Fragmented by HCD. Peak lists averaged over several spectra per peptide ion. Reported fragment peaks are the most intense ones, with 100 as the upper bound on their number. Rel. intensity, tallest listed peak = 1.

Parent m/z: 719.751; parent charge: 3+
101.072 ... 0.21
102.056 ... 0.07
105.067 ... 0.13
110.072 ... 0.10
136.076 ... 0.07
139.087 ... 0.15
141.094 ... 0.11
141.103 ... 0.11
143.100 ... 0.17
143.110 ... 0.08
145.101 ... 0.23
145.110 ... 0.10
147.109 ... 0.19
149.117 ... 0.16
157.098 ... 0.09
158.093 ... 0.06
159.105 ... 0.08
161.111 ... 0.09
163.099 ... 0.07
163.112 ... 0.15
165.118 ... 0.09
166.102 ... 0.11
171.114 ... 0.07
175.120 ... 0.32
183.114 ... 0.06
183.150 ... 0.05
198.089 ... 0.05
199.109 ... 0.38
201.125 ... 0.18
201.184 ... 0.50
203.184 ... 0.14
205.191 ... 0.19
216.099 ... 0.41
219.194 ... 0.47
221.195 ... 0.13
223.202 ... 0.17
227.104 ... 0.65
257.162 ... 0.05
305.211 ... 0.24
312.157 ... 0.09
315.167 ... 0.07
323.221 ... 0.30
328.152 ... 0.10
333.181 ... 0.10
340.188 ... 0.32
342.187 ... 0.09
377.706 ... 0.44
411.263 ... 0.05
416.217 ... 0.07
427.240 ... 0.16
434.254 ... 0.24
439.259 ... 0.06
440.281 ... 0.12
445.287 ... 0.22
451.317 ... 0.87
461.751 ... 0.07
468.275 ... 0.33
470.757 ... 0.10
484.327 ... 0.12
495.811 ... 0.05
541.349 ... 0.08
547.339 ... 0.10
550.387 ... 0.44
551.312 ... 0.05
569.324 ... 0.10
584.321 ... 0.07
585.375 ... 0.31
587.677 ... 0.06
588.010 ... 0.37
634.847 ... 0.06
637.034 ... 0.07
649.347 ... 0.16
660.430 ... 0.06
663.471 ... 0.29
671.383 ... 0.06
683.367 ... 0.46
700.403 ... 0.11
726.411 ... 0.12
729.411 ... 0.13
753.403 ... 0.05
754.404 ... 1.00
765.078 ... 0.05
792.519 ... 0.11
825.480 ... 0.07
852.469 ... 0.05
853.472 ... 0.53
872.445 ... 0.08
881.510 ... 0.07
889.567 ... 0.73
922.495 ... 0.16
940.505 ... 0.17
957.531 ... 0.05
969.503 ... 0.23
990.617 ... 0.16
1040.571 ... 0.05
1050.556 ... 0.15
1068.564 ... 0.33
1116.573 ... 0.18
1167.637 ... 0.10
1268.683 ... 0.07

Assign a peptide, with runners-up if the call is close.
#1 (itraq8)-YTNAVSQVTPELVK(itraq8) - high

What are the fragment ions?
ion	m/z
y1	451.317
y2	550.387
y3	663.471
y4	792.519
y5	889.567
y5²⁺	445.287
y6	990.617
y6²⁺	495.811
b1	468.275
b2	569.324
b3	683.367
b4	754.404
b5	853.472
b6	940.505
b7	1068.564
b8	1167.637
b9	1268.683
b2-H2O	551.312
b6-H2O	922.495
b7-H2O	1050.556
a1	440.281
a4	726.411
a5	825.480
a7	1040.571
int VSQ	315.167
int TPE	328.152
int PEL	340.188
int SQVT	416.217
int PELV	439.259
immonium Q	101.072
immonium E	102.056
immonium Y	136.076
cleaved tag	305.211

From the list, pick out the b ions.
b1, b2, b3, b4, b5, b6, b7, b8 and b9.

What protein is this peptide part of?
Outer membrane protein Slp (slp, P37194), residues 175 to 188.

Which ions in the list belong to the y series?
y1, y2, y3, y4, y5 and y6.